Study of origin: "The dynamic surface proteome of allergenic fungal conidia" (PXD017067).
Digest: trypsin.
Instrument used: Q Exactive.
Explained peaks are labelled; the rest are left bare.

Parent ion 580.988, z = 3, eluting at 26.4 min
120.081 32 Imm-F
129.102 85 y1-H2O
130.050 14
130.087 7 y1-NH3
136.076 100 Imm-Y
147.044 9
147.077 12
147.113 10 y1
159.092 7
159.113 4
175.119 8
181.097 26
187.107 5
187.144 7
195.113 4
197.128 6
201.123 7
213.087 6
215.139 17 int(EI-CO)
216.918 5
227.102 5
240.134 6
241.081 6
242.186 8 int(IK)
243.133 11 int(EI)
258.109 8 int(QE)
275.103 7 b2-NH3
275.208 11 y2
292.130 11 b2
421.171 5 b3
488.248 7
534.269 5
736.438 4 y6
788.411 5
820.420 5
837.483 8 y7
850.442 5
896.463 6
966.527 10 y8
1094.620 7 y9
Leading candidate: YQEIIKETSNFIKK (prob. 99%)
PTMs: none
Elemental formula: C80H129N19O24
Bond coverage: 8 of 13